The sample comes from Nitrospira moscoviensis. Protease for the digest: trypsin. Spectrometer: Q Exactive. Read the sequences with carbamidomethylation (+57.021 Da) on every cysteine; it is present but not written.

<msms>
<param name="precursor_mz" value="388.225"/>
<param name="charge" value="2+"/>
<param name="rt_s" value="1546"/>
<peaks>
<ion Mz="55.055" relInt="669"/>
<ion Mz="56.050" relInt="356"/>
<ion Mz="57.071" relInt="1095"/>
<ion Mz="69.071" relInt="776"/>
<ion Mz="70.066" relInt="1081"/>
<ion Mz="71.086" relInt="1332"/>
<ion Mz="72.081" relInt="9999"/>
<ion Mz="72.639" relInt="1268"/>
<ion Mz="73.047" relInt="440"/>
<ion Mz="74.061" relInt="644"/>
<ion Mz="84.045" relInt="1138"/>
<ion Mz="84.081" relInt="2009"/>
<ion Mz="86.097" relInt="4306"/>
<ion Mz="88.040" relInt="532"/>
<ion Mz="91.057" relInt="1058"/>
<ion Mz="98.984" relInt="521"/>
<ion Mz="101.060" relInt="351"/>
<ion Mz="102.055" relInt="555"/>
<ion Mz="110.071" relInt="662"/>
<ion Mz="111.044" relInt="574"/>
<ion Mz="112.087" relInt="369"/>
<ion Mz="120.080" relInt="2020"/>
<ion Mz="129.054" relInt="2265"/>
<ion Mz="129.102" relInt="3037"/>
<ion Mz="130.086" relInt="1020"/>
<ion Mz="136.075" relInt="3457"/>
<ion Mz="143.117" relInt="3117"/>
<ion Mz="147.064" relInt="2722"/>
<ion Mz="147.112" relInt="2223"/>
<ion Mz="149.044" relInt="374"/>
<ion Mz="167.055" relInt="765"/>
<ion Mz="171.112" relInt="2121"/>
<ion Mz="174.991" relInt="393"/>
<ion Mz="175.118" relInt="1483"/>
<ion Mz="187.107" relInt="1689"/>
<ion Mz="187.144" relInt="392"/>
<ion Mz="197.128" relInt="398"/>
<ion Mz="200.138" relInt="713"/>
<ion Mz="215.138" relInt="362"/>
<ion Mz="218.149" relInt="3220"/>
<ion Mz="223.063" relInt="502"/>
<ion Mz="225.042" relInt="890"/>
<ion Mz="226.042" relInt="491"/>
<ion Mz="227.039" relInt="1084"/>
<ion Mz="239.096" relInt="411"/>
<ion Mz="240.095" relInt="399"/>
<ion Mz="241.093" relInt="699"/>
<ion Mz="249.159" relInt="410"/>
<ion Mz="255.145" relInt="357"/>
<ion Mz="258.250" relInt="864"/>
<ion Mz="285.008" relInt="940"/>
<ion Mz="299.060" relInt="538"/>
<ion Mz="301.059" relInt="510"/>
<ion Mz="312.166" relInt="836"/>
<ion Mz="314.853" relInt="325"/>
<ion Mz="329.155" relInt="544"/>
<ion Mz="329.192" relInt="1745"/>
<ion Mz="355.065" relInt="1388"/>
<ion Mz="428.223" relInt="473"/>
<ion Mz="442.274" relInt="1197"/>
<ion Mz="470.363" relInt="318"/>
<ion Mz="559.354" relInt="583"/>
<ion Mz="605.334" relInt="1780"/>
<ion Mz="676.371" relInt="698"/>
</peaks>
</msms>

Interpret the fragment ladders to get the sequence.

The precursor has m/z 388.225 and charge 2+, which gives a neutral mass of 774.435 Da.

The y series goes from the C-terminus, and its starting value is water plus a proton (19.018):
y1 175.118: +156.100 = R
y3 329.192: +154.074 = a gap that may be G + P (this step gives no order)
y4 442.274: +113.082 = L/I
y5 605.334: +163.060 = Y
y6 676.371: +71.037 = A
Mass difference, last y ion to MH+: 99.07 = V

From these steps alone: VAYL(154.074 Da)R. Read L as L or I.

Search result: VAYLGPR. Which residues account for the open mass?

GP weighs 154.074, for the gap of 154.074.
Its calculated mass is 774.439 Da, and the precursor gives 774.435.

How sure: 99%
Ions assigned:
y1 +R	175.118
y3 +GP	329.192
y4 +L	442.274
y5 +Y	605.334
y6 +A	676.371
b2 +VA	171.112
y2-17	255.145
y3-17	312.166
a2	143.117
imm. P	70.066
imm. V	72.081
imm. L/I	86.097
imm. R-17	112.087
imm. Y	136.075